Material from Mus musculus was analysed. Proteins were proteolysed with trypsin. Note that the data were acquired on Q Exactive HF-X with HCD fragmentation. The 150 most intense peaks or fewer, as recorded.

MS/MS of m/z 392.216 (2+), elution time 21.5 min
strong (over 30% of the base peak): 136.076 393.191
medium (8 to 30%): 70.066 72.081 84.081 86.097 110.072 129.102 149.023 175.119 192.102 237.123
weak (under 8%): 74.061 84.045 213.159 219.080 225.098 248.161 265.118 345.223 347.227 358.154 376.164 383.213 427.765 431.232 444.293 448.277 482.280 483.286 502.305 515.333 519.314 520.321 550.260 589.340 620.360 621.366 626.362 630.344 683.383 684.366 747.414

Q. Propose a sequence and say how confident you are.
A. YTATVTK, 99%

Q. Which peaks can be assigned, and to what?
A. y2+ = 248.161, y3+ = 347.227, y4+ = 448.277, y5+ = 519.314, y6+ = 620.360, b2+ = 265.118, y1-H2O+ = 129.102, a2+ = 237.123, parent-H2O++ = 383.213, imm V = 72.081, imm T = 74.061, imm K-NH3 = 84.081, imm Y = 136.076, y5+ isotope = 520.321, y6+ isotope = 621.366

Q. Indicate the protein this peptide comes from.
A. Centrosomal protein of 72 kDa (Cep72, Q9D3R3), residues 494 to 500; number of other genes with the same peptide: 1.

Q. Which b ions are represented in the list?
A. b2.

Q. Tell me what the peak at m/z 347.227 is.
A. The m/z 347.227 peak is y3+, meaning the last 3 residues (VTK), charge 1+.